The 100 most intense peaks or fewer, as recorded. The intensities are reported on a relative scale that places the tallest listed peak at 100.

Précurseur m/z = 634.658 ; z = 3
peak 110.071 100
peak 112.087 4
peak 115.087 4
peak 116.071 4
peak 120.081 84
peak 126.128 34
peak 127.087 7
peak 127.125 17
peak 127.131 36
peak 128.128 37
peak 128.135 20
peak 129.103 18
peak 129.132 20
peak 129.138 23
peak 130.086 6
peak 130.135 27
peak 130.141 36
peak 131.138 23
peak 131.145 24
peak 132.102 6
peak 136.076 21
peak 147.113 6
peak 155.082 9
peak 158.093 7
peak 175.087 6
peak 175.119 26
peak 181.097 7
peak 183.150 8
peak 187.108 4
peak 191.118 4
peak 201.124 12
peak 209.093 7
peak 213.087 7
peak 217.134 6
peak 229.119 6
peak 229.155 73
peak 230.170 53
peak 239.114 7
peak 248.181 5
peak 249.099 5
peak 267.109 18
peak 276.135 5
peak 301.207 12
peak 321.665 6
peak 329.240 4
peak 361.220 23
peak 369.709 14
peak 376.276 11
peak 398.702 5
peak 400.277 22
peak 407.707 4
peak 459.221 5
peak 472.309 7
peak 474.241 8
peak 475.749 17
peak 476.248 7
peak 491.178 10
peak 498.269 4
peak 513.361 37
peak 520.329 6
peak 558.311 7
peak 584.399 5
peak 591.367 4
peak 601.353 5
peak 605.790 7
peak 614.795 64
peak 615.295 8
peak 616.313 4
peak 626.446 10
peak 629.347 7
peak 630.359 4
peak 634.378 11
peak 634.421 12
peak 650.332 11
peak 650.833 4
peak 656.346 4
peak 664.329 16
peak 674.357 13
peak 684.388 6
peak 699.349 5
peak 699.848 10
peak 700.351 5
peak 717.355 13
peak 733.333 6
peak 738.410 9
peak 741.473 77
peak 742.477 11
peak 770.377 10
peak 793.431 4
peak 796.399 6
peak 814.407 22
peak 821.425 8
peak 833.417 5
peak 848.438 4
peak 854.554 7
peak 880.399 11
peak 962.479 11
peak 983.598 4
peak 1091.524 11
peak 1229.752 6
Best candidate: HENK(+229.16)PDYDVAFQPL, probability 99%
Theoretical neutral mass: 1900.9522 Da
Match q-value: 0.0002
Protein: LD27185p (GstO2, Q7K206)
Organism: Drosophila melanogaster
Precursor neutral mass: 1900.952 Da
Residues the ladder does not order: H1-E2, N3-K4, P5-D6, Y7-D8, F11-Q12
Fragment matches: immonium H (110.071), immonium F (120.081), tag reporter (126.128), tag reporter (127.125), tag reporter (127.131), tag reporter (128.128), tag reporter (128.135), tag reporter (129.132), tag reporter (129.138), tag reporter (130.135), tag reporter (130.141), tag reporter (131.138), tag reporter (131.145), y1 (132.102), immonium Y (136.076), y2 (229.155), intact tag (230.170), a2 (239.114), b2-H2O (249.099), b2 (267.109), b4(2+) (369.709), b6(2+) (475.749), b6(2+) isotope (476.248), int PDYD (491.178), int ENK(+229.16) (601.353), b8-H2O(2+) (605.790), b8(2+) (614.795), b8(2+) isotope (615.295), b9(2+) (664.329), int NK(+229.16)PD (684.388), b10(2+) (699.848), b10(2+) isotope (700.351), b4 (738.410)

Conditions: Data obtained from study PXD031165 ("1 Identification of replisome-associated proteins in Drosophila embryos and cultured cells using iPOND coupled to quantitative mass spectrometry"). Material from Drosophila melanogaster was analysed. Peptides were generated by digestion with trypsin. Fragmentation method: HCD.